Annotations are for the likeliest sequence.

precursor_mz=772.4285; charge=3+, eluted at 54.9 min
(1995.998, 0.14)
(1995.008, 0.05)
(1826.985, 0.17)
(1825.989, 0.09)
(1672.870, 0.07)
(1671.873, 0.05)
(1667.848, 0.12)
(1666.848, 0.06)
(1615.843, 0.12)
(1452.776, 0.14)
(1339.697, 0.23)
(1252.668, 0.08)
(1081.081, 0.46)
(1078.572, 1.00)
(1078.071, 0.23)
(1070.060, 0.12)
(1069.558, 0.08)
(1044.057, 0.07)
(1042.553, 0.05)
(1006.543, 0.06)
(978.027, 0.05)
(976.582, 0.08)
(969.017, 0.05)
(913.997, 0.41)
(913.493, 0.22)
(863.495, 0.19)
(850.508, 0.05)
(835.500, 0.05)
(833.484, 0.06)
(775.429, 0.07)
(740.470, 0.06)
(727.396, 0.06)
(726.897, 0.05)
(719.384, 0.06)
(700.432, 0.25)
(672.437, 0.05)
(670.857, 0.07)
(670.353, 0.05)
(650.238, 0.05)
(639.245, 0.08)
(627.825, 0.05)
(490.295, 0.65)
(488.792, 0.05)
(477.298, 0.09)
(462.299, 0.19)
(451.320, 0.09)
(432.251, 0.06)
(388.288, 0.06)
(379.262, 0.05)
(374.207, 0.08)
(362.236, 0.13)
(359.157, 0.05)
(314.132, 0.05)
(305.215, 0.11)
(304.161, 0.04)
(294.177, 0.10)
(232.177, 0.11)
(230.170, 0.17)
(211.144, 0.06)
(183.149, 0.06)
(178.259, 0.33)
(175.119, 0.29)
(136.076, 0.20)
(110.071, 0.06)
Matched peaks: 175.12 = y1 +R; 304.16 = y2 +E; 850.51 = y4 +NK[+304.2071]; 1252.67 = y7 +C[+57.0215]EL; 1339.70 = y8 +S; 670.35 = y8++; 1452.78 = y9 +L; 726.90 = y9++; 1615.84 = y10 +Y; 1825.99 = y12 +PL; 913.49 = y12++; 362.24 = b1 +[+304.2071]-G; 490.30 = b2 +Q; 700.43 = b4 +PL; 863.50 = b5 +Y; 976.58 = b6 +L; 833.48 = y4-NH3; 969.02 = y13-NH3++; 462.30 = a2; 672.44 = a4; 835.50 = a5; 374.21 = int(PLY); 136.08 = Imm-Y; 305.22 = tag ion; 670.86 = y8++ isotope; 727.40 = y9++ isotope; 914.00 = y12++ isotope; 1826.99 = y12 isotope
Candidate: [+304.2071]-GQPLYLSC[+57.0215]ELNK[+304.2071]ER
Estimated confidence: confident
Mods: a TMTpro tag on the N-terminus, carbamidomethylation on C8 and a TMTpro tag on K12
Theoretical neutral mass: 2314.2600 Da
Mass error: +1.6 ppm
Intensity explained: 49%
Bond coverage: 9 of 13
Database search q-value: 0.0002
Protein: Titin (Ttn, A2ASS6)
Taxon: Mus musculus
Measured neutral mass: 2314.264 Da
Order taken from the database: P3-L4, C8-L10, N11-K12

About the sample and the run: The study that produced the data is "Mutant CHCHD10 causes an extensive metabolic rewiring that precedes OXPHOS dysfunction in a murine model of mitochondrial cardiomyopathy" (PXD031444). The sample originates from Mus musculus. Sample conditions: material: heart. Protein digestion was performed with trypsin. Mass spectrometer: Orbitrap Fusion Lumos. Fragmentation method: HCD.